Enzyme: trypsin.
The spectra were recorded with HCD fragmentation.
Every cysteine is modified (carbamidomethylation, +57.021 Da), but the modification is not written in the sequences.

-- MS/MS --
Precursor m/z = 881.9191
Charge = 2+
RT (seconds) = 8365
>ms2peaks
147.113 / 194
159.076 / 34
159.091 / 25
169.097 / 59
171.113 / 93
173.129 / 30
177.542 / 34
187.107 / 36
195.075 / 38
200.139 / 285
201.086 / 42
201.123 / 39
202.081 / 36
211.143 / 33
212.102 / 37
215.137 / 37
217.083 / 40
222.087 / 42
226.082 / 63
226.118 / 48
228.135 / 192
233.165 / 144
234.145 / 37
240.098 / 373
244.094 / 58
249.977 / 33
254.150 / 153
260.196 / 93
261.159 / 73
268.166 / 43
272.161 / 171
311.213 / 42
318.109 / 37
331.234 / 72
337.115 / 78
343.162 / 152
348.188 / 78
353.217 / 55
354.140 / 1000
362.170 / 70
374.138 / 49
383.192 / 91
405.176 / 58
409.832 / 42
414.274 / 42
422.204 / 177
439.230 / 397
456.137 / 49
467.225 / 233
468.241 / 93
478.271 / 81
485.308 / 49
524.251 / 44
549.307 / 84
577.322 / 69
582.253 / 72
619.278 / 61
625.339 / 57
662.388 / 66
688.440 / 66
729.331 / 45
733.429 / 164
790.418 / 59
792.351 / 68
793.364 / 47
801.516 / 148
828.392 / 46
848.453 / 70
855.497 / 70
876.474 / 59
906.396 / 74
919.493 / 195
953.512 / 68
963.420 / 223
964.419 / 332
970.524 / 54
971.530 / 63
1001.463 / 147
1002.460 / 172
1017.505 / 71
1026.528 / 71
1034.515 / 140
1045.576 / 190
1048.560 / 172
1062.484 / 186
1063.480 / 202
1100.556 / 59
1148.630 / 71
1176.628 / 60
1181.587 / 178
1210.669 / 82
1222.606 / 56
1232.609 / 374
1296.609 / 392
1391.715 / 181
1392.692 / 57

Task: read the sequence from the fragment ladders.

The precursor is at m/z 881.9191, its charge is 2+, and its neutral mass is 1761.824 Da.

y-ion ladder, read starting at the C-terminus, from H2O plus a proton (19.018):
y1 147.113: +128.095 = K
y2 260.196: +113.083 = L/I
y3 331.234: +71.038 = A
y4 478.271: +147.037 = M(+15.99)
y5 549.307: +71.036 = A
y6 662.388: +113.081 = L/I
y7 733.429: +71.041 = A
y8 848.453: +115.024 = D
y9 919.493: +71.040 = A
y10 1034.515: +115.022 = D
y11 1181.587: +147.072 = F
y12 1296.609: +115.022 = D
Difference between MH+ and the last y ion: 466.22 = an open gap

The b ions, taken from the N-terminus, build up from a proton (1.007):
b? 240.098: +239.091 = an open gap
b? 354.140: +114.042 = N
b? 467.225: +113.085 = L/I
b? 582.253: +115.028 = D

Combined: <gap 239.091>NLDFDADALAM(ox)ALK. These steps give only the mass of each gap. Any L could be I.

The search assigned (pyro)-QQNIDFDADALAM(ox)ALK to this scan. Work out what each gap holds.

(pyro)-QQ accounts for the 239.091 gap (calc. 239.091).
The whole peptide comes to 1761.824 Da, against 1761.824 measured.

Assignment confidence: high
Fragment annotation: b3 = 354.140 | a4 = 439.230 | y12 = 1296.609 | y12-64 = 1232.609 | b2 = 240.098 | b4 = 467.225 | y9 = 919.493 | y1 = 147.113 | y11 = 1181.587 | y7 = 733.429 | internal NID = 343.162 | y10 = 1034.515 | y2 = 260.196 | y5 = 549.307 | y4 = 478.271 | b3-17 = 337.115 | y3 = 331.234 | b5 = 582.253 | y10-17 = 1017.505 | y9-64 = 855.497 | y8 = 848.453 | y6 = 662.388 | y10-64 isotope = 971.530 | y10-64 = 970.524 | y5-64 = 485.308 | b2-18 = 222.087 | y4-64 = 414.274 | a2 = 212.102